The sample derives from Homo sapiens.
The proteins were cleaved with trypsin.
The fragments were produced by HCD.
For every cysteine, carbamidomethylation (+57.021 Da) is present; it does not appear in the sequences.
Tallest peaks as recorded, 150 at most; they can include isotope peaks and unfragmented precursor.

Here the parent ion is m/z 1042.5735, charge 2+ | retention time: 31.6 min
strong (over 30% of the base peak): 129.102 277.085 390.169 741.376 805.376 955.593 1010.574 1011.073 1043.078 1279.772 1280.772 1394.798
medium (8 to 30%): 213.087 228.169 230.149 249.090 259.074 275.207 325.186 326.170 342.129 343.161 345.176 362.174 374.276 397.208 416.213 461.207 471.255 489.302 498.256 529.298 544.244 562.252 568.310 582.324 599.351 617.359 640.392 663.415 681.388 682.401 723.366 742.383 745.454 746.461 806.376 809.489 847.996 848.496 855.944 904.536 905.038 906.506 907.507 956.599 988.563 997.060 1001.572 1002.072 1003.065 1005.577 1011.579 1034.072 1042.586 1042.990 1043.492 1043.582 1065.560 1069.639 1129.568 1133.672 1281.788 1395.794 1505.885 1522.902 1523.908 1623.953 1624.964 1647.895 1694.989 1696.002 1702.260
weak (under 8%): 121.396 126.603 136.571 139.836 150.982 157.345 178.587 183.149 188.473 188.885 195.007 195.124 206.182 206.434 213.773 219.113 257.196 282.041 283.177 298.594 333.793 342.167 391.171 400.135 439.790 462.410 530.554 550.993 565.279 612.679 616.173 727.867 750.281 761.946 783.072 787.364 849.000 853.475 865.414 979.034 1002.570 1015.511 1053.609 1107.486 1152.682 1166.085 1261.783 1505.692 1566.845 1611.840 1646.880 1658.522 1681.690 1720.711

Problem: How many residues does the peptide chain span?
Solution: Peptide length = 18 residues.

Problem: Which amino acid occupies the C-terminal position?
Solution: Lysine, symbol K.

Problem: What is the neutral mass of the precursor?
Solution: Take the m/z, subtract 1.00728, multiply what remains by 2, and you get 2083.132 Da.

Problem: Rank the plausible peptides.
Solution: M(ox)EIATKDPLNPIKQDVKK (very high)

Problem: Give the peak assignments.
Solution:
m/z 1279.772: y11
m/z 390.169: b3
m/z 277.085: b2
m/z 955.593: y8
m/z 1280.772: y11 13C
m/z 741.376: b7-64
m/z 1011.073: prec-64^2+ 13C
m/z 1010.574: prec-64^2+
m/z 805.376: b7
m/z 129.102: y1-18
m/z 1394.798: y12
m/z 956.599: y8 13C
m/z 326.170: b3-64
m/z 745.454: y6
m/z 275.207: y2
m/z 617.359: y5
m/z 1395.794: y12 13C
m/z 249.090: a2
m/z 681.388: internal PIKQDV
m/z 1069.639: y9
m/z 362.174: a3
m/z 1623.953: y14
m/z 213.087: b2-64
m/z 1065.560: b10-64
m/z 461.207: b4
m/z 374.276: y3
m/z 640.392: y11^2+
m/z 325.186: internal PLN
m/z 489.302: y4
m/z 397.208: b4-64
m/z 1522.902: y13
m/z 742.383: b7-64 13C
m/z 904.536: y16^2+
m/z 599.351: y5-18
m/z 1624.964: y14 13C
m/z 416.213: internal ATKD
m/z 1696.002: y15 13C
m/z 345.176: internal TKD
m/z 471.255: internal KQDV
m/z 848.496: y15^2+ 13C
m/z 498.256: b5-64
m/z 582.324: internal PIKQD
m/z 1129.568: b10
m/z 847.996: y15^2+
m/z 806.376: b7 13C
m/z 1011.579: prec-64^2+ 13C2
m/z 1647.895: b15-64 13C
m/z 230.149: internal TK
m/z 228.169: internal VK
m/z 544.244: b5-18
m/z 855.944: b15^2+
m/z 1694.989: y15
m/z 1034.072: prec-17^2+
m/z 259.074: b2-18
m/z 905.038: y16^2+ 13C
m/z 1505.885: y13-17
m/z 343.161: internal QDV
m/z 1523.908: y13 13C
m/z 562.252: b5
m/z 663.415: internal PLNPIK
m/z 746.461: y6 13C
m/z 1261.783: y11-18
m/z 257.196: y2-18
m/z 1646.880: b15-64
m/z 565.279: b10^2+
m/z 787.364: b7-18
m/z 761.946: y13^2+
m/z 1015.511: b9
m/z 849.000: y15^2+ 13C2
m/z 391.171: b3 13C

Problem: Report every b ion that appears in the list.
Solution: b2, b3, b4, b5, b7, b9, b10 and b15.

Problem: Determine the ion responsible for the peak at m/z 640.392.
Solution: That's y11^2+ at m/z 640.392, in other words the last 11 residues (PLNPIKQDVKK), charge 2+.

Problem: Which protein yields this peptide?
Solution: Inorganic pyrophosphatase (PPA1, Q15181), residues 58 to 75.

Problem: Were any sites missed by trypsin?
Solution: 3 (after K6, K13 and K17).